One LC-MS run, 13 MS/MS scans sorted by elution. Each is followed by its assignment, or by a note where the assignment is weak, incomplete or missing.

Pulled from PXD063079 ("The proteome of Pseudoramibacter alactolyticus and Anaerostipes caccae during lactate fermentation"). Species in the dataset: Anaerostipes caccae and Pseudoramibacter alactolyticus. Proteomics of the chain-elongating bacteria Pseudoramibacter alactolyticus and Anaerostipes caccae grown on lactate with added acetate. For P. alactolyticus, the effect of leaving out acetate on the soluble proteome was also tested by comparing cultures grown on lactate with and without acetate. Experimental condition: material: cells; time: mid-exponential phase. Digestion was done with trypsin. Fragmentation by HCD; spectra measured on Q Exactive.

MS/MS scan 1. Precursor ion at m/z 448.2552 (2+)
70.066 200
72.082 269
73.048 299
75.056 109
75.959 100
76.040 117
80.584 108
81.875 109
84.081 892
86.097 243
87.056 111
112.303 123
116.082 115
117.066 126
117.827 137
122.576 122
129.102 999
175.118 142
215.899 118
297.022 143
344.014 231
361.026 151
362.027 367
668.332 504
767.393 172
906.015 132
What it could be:
- KVYGVSSR [fairly high, 90%]
Mods: none
Intensity explained: 32%
Source protein: Oxidoreductase, NAD-binding domain protein (ANACAC_03606, B0MJ01)
Species: Anaerostipes caccae
Residues whose order the peaks leave open: Y3-S7
Assignments: {"72.082": "immonium V", "84.081": "immonium K-NH3", "175.118": "y1", "668.332": "y6", "767.393": "y7"}

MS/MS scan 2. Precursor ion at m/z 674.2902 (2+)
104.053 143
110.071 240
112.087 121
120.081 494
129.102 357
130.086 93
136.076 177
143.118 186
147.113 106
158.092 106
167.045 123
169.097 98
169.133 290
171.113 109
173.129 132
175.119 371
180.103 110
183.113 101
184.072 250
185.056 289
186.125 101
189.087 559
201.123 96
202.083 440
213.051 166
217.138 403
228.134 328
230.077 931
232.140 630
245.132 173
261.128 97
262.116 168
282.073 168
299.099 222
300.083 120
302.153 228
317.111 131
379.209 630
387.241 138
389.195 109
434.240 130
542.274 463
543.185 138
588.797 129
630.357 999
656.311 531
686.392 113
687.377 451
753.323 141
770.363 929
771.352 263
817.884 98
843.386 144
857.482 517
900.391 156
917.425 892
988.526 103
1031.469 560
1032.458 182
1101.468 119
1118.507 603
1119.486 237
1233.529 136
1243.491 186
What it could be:
- NDSNFNNYFGR [high, 99%]
Mods: none
Intensity explained: 51%
Source protein: Basic membrane protein (ANACAC_00400, B0MA26)
Species: Anaerostipes caccae
Residues whose order the peaks leave open: none
Assignments: {"112.087": "immonium R-NH3", "120.081": "immonium F", "136.076": "immonium Y", "158.092": "y1-NH3", "175.119": "y1", "202.083": "a2", "213.051": "b2-NH3", "230.077": "b2", "232.140": "y2", "262.116": "int. NF", "299.099": "b3-H2O", "300.083": "b3-NH3", "317.111": "b3", "379.209": "y3", "542.274": "y4", "656.311": "y5", "753.323": "y6-NH3", "770.363": "y6", "900.391": "y7-NH3", "917.425": "y7", "1031.469": "y8", "1101.468": "y9-NH3", "1118.507": "y9", "1233.529": "y10"}

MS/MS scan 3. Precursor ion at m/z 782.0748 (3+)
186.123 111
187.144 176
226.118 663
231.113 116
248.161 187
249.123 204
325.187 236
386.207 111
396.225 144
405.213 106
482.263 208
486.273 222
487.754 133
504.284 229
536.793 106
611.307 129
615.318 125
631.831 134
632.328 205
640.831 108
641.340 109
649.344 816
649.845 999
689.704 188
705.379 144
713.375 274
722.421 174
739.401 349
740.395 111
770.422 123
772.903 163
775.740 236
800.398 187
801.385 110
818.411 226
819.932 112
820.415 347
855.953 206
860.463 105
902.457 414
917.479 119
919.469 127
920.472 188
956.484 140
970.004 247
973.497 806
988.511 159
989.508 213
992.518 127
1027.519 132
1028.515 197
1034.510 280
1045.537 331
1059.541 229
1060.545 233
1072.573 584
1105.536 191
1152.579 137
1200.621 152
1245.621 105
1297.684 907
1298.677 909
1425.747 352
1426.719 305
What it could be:
- TIKEHLPLGSYADVDATTDVAK [fairly high, 90%]
Mods: none
Intensity explained: 17%
Source protein: Aspartokinase (ANACAC_03244, B0MH07)
Species: Anaerostipes caccae
Residues whose order the peaks leave open: T1-L6, P7-Y11, T17-K22
Assignments: {"187.144": "a2", "705.379": "y7", "713.375": "b13++", "722.421": "b6", "820.415": "y8", "855.953": "b16++", "902.457": "y9-NH3", "919.469": "y9", "1034.510": "y10", "1105.536": "y11", "1425.747": "b13"}

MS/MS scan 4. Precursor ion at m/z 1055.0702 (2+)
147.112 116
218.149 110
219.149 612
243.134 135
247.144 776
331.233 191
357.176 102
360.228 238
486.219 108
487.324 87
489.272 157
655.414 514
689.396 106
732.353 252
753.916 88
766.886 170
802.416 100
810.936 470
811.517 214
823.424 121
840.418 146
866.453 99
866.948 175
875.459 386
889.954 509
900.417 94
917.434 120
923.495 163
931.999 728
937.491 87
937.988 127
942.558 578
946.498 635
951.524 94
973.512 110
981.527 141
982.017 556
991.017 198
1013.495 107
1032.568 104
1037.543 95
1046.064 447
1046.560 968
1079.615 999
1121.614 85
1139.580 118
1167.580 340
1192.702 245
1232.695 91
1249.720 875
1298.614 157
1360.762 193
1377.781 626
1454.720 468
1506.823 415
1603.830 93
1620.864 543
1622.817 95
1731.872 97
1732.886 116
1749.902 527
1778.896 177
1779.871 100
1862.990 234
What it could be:
- FVIENEQGLHMRPAGVLAK [high, 99%]
Mods: none
Intensity explained: 94%
Source protein: Phosphocarrier, HPr family (ANACAC_03720, B0MJA8)
Species: Anaerostipes caccae
Residues whose order the peaks leave open: P13-A14
Assignments: {"147.112": "y1", "218.149": "y2", "219.149": "a2", "243.134": "int. IE", "247.144": "b2", "331.233": "y3", "357.176": "int. IEN", "360.228": "b3", "486.219": "int. IENE", "487.324": "y5", "489.272": "b4", "655.414": "y7", "689.396": "y13++", "732.353": "b6", "753.916": "y14++", "802.416": "y15-NH3++", "810.936": "y15++", "811.517": "y8", "840.418": "b15++", "866.453": "y16-H2O++", "866.948": "y16-NH3++", "875.459": "y16++", "889.954": "b16++", "900.417": "b8-NH3", "917.434": "b8", "923.495": "y17-NH3++", "931.999": "y17++", "937.491": "b17-H2O++", "937.988": "b17-NH3++", "942.558": "y9", "946.498": "b17++", "973.512": "b18-NH3++", "981.527": "y18++", "982.017": "b18++", "1013.495": "b9-NH3", "1046.064": "precursor-H2O++", "1046.560": "precursor-NH3++", "1079.615": "y10", "1139.580": "a10", "1167.580": "b10", "1192.702": "y11", "1232.695": "y12-NH3", "1249.720": "y12", "1298.614": "b11", "1360.762": "y13-NH3", "1377.781": "y13", "1454.720": "b12", "1506.823": "y14", "1603.830": "y15-NH3", "1620.864": "y15", "1622.817": "b14", "1732.886": "y16-NH3", "1749.902": "y16", "1778.896": "b16", "1862.990": "y17"}

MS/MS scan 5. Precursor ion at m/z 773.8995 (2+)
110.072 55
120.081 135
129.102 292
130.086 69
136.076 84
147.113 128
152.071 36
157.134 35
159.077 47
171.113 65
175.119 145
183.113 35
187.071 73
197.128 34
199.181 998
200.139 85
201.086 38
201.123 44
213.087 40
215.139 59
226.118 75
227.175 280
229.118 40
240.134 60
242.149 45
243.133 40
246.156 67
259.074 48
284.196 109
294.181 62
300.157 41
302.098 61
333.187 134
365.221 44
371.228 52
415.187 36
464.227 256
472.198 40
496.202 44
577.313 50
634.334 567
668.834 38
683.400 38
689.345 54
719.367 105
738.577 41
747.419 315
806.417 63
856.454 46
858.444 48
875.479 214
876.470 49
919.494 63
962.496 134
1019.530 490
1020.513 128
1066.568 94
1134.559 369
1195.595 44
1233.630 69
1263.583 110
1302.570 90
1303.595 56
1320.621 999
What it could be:
- LIGEDGSQLGIMSAR [high, 99%]
Mods: none
Intensity explained: 65%
Source protein: Translation initiation factor IF-3 (infC, B0MJJ8)
Species: Anaerostipes caccae
Residues whose order the peaks leave open: G6-S7
Assignments: {"159.077": "int. SA", "171.113": "int. IG", "175.119": "y1", "187.071": "int. GE", "199.181": "a2", "227.175": "b2", "242.149": "int. QL", "246.156": "y2", "284.196": "b3", "300.157": "int. IGE", "302.098": "int. GED", "333.187": "y3", "464.227": "y4", "577.313": "y5", "634.334": "y6", "747.419": "y7", "858.444": "y8-NH3", "875.479": "y8", "1019.530": "y10", "1134.559": "y11", "1303.595": "y13-NH3", "1320.621": "y13"}

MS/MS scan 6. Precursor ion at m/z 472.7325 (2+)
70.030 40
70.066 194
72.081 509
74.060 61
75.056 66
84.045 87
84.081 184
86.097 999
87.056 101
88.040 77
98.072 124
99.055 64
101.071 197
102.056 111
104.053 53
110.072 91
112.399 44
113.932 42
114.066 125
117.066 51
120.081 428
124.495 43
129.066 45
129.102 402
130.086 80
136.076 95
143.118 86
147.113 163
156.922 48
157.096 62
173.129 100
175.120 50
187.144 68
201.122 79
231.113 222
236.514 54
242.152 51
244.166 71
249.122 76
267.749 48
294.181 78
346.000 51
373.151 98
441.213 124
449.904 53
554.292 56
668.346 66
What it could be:
- EFNLM[Oxidation]FK [high, 99%]
Mods: oxidation on M5
Intensity explained: 52%
Source protein: Glycine--tRNA ligase (glyS, B0MGI0)
Species: Anaerostipes caccae
Residues whose order the peaks leave open: E1-F2
Assignments: {"84.045": "immonium E-H2O", "84.081": "immonium K-NH3", "86.097": "immonium L/I", "87.056": "immonium N", "102.056": "a1", "104.053": "immonium M", "120.081": "immonium F", "129.102": "y1-H2O", "130.086": "y1-NH3", "147.113": "y1", "249.122": "a2", "294.181": "y2", "373.151": "b3-H2O", "441.213": "y3", "554.292": "y4", "668.346": "y5"}

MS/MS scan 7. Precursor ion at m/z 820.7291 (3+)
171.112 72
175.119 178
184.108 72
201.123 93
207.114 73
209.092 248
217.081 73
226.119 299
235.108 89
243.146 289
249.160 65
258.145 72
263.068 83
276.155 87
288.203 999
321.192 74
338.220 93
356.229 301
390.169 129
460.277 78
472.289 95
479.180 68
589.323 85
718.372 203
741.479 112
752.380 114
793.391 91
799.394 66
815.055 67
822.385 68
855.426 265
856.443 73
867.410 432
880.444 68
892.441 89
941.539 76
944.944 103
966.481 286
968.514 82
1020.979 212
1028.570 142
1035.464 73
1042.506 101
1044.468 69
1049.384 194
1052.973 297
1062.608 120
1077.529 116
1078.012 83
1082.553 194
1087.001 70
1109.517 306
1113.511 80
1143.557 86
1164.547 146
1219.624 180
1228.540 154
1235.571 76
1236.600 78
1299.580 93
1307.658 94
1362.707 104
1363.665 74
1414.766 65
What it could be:
- NKISEM[Oxidation]VEYMHNLHSEVDIR [low, 55%]
- NKISEMVEYM[Oxidation]HNLHSEVDIR [low, 40%]
Source protein: Glycolate oxidase, subunit GlcD (ANACAC_01353, B0MCR1)
Species: Anaerostipes caccae
Assignments (top candidate): {"175.119": "y1", "201.123": "int. IS", "217.081": "int. SE", "226.119": "b2-NH3", "243.146": "b2", "288.203": "y2", "338.220": "b3-H2O", "356.229": "b3", "718.372": "y6", "799.394": "precursor-CH4SO+++", "815.055": "precursor-NH3+++", "855.426": "y7", "944.944": "y15++", "968.514": "y8", "1020.979": "y17-CH4SO++", "1044.468": "y17-NH3++", "1052.973": "y17++", "1082.553": "y9", "1109.517": "y18++", "1164.547": "y19-H2O++", "1219.624": "y10"}
Probable co-eluting peptide: IEM[Oxidation]WDNEDLADM[Oxidation]VDYEALEK, 3+, precursor 821.02. Ions: y2 276.155, b3 390.169, y4 460.277, y6 752.380, y7 867.410, y8 966.481, b8 1049.384, y9 1113.511, y10 1228.540, y11 1299.580

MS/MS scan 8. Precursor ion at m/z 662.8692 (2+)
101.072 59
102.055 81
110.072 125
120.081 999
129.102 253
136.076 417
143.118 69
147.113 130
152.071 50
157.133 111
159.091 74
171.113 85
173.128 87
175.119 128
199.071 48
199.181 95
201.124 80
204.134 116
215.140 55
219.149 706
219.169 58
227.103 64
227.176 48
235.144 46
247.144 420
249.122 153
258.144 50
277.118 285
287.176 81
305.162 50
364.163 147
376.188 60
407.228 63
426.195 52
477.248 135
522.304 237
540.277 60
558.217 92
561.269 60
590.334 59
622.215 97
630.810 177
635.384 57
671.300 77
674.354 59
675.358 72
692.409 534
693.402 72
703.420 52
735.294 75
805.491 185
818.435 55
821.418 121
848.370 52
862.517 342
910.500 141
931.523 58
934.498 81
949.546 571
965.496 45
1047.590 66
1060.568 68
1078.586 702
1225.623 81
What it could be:
- VFESGLGISLFR [high, 99%]
Mods: none
Intensity explained: 61%
Source protein: Carbamoyltransferase YgeW (ygeW, B0MJH4)
Species: Anaerostipes caccae
Residues whose order the peaks leave open: V1-F2, S9-F11
Assignments: {"102.055": "immonium E", "120.081": "immonium F", "143.118": "int. GL-CO", "171.113": "int. GL", "173.128": "int. IS-CO", "175.119": "y1", "201.124": "int. IS", "219.149": "a2", "247.144": "b2", "249.122": "int. FE-CO", "258.144": "int. SGL", "277.118": "int. FE", "305.162": "y2-NH3", "376.188": "b3", "522.304": "y4", "635.384": "y5", "692.409": "y6", "805.491": "y7", "862.517": "y8", "949.546": "y9", "1060.568": "y10-H2O", "1078.586": "y10"}

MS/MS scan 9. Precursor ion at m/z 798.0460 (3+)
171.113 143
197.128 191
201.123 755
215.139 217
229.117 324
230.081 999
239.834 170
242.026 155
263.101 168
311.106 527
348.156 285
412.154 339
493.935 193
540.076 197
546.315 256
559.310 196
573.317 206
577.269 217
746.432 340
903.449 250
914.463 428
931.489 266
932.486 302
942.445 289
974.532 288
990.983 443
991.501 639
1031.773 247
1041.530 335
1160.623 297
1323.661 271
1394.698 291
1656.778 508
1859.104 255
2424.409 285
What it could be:
- YM[Oxidation]TPGGIFDAYDAEVTVWGRK [fairly high, 90%]
Mods: oxidation on M2
Intensity explained: 37%
Source protein: Electron transfer flavoprotein small subunit (ANACAC_00252, B0M9N0)
Species: Anaerostipes caccae
Residues whose order the peaks leave open: Y1-M2, P4-I7, F8-D9, D12-A13, E14-V15, T16-V17, W18-K21
Assignments: {"311.106": "b2", "348.156": "b3-CH4SO", "412.154": "b3", "546.315": "y4", "746.432": "y6", "974.532": "y8", "990.983": "y18++", "1041.530": "y19++", "1160.623": "y10", "1323.661": "y11", "1394.698": "y12", "1656.778": "y14"}

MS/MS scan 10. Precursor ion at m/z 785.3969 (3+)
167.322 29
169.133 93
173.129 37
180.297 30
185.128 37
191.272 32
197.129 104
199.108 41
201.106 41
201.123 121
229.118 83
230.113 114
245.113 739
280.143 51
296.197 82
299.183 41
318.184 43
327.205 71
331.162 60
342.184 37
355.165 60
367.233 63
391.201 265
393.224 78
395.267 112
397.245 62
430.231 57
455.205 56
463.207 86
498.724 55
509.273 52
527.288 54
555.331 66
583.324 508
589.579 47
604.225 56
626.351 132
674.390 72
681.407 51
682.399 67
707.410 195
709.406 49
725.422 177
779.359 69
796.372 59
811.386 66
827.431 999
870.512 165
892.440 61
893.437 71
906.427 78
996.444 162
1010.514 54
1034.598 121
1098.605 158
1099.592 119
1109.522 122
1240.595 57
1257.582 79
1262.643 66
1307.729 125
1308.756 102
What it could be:
- AAHLPGM[Oxidation]C[Carbamidomethyl]AALFPMPVIGIPM[Oxidation]K [fairly high, 90%]
Mods: oxidation on M7, carbamidomethylation on C8 and oxidation on M21
Intensity explained: 18%
Source protein: N5-carboxyaminoimidazole ribonucleotide mutase (purE, B0MGQ1)
Species: Anaerostipes caccae
Residues whose order the peaks leave open: A1-H3, P5-A9, P13-M14, P15-V16, I17-I19, P20-K22
Assignments: {"280.143": "b3", "327.205": "y3-CH4SO", "391.201": "y3", "393.224": "b4", "463.207": "b9++", "498.724": "b10++", "674.390": "y6", "870.512": "y8", "996.444": "b10", "1098.605": "y10", "1109.522": "b11"}

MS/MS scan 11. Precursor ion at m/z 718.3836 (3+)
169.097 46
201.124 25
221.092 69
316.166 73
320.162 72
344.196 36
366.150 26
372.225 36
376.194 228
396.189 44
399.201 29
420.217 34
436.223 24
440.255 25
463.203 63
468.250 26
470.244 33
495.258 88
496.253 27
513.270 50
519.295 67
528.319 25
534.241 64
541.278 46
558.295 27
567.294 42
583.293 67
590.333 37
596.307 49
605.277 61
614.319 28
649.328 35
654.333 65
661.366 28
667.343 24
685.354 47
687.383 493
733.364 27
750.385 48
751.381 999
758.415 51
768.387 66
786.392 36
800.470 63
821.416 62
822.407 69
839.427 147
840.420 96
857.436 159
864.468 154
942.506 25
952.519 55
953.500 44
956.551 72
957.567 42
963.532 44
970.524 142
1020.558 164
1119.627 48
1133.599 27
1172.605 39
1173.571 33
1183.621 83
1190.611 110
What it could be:
- EGINVTATAIYGVIPAFM[Oxidation]AAK [high, 99%]
Mods: oxidation on M18
Intensity explained: 85%
Source protein: Fructose-6-phosphate aldolase (ANACAC_02723, B0MGK5)
Species: Anaerostipes caccae
Residues whose order the peaks leave open: E1-V5, M18-K21
Assignments: {"169.097": "int. PA", "201.124": "y2-NH3", "221.092": "int. YG", "316.166": "int. PAF", "320.162": "int. YGV", "344.196": "y7-CH4SO++", "366.150": "int. AFM[Oxidation]", "372.225": "y4-CH4SO", "376.194": "y7++", "396.189": "b4-H2O", "436.223": "y4", "463.203": "int. PAFM[Oxidation]", "495.258": "b5-H2O", "513.270": "b5", "519.295": "y5-CH4SO", "534.241": "int. PAFM[Oxidation]A", "583.293": "y5", "590.333": "y6-CH4SO", "596.307": "b6-H2O", "605.277": "int. PAFM[Oxidation]AA", "614.319": "b6", "654.333": "y6", "667.343": "b7-H2O", "685.354": "b7", "687.383": "y7-CH4SO", "751.381": "y7", "768.387": "b8-H2O", "786.392": "b8", "800.470": "y8-CH4SO", "839.427": "b9-H2O", "840.420": "b9-NH3", "857.436": "b9", "864.468": "y8", "952.519": "b10-H2O", "953.500": "b10-NH3", "963.532": "y9", "970.524": "b10", "1020.558": "y10", "1119.627": "y11-CH4SO", "1133.599": "b11", "1172.605": "b12-H2O", "1173.571": "b12-NH3", "1183.621": "y11", "1190.611": "b12"}

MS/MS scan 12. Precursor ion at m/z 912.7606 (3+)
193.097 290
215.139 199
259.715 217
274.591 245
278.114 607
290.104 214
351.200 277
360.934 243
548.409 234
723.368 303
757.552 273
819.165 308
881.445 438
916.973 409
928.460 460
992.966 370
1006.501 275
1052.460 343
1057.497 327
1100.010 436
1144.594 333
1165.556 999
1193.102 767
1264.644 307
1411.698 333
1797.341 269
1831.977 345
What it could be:
- GYGFISQEGGDDVFVHFSAISGDGFK [fairly high, 90%]
Mods: none
Intensity explained: 41%
Source protein: Cold-shock DNA-binding domain protein (ANACAC_00103, B0M9E0)
Species: Anaerostipes caccae
Residues whose order the peaks leave open: G1-G3, F4-I5, S6-V13, H16-F17, S18-A19, I20-D23, G24-K26
Assignments: {"193.097": "a2", "278.114": "b3", "351.200": "y3", "723.368": "y7", "881.445": "y9", "1100.010": "y21++", "1165.556": "y11", "1264.644": "y12", "1411.698": "y13"}

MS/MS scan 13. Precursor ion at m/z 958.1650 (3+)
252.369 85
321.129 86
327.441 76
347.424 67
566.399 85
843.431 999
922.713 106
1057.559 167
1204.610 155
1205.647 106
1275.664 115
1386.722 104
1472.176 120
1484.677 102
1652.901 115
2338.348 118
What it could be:
- GVTTAEEAAAVIGEGLQAFTIPGSVAEQR [low, 60%]
Assignments: {"843.431": "y8", "1057.559": "y10", "1204.610": "y11", "1275.664": "y12", "1386.722": "y13-NH3"}